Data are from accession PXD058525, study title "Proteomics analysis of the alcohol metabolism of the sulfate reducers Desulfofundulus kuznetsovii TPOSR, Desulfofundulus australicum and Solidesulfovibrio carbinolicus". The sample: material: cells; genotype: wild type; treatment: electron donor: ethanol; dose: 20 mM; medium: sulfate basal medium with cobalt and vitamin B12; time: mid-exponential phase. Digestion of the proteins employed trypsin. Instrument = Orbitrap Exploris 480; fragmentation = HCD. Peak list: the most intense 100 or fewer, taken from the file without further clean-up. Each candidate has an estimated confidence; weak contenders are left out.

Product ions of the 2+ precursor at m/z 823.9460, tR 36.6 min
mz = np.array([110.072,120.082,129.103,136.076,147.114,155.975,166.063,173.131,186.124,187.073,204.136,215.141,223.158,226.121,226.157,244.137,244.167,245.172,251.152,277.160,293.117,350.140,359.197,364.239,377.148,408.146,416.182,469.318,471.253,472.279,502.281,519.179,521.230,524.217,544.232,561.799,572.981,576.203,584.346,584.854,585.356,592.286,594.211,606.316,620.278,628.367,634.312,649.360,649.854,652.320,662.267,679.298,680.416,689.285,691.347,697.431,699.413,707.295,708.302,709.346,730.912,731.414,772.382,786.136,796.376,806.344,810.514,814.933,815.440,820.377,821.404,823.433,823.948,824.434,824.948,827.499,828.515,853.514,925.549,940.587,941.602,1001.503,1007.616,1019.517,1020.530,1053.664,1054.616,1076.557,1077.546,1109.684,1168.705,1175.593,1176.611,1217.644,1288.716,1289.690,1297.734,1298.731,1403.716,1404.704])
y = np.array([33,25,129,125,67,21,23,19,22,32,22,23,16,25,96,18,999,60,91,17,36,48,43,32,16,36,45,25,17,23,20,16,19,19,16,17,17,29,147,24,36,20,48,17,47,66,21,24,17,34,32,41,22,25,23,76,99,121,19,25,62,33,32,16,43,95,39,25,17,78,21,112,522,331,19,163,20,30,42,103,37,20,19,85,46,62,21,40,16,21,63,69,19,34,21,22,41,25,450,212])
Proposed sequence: GEYEDLIKAGVIDPK - 0.90
PTMs: none; Molecular formula: C74H119N17O25; Theoretical neutral mass: 1645.8563 Da; Source protein: Chaperonin GroEL (groL, A0A4V0YRB5); Specificity: one end was not made by the enzyme
Fragment assignments: 129.103 is y1-H2O; 136.076 is Imm-Y; 147.114 is y1; 187.073 is b2; 226.157 is y2-H2O; 244.167 is y2; 245.172 is y2 isotope; 293.117 is int(EY); 350.140 is b3; 359.197 is y3; 408.146 is int(YED); 472.279 is y4; 521.230 is int(YEDL); 576.203 is b5-H2O; 594.211 is b5; 628.367 is y6; 649.360 is y12 2+; 679.298 is a6; 689.285 is b6-H2O; 699.413 is y7; 707.295 is b6; 708.302 is b6 isotope; 730.912 is y13 2+; 731.414 is y13 2+ isotope; 814.933 is precursor-H2O 2+; 815.440 is precursor-H2O 2+ isotope; 820.377 is b7; 827.499 is y8; 940.587 is y9; 1001.503 is b9-H2O; 1019.517 is b9; 1053.664 is y10; 1168.705 is y11; 1175.593 is b11; 1297.734 is y12; 1298.731 is y12 isotope; 1403.716 is b13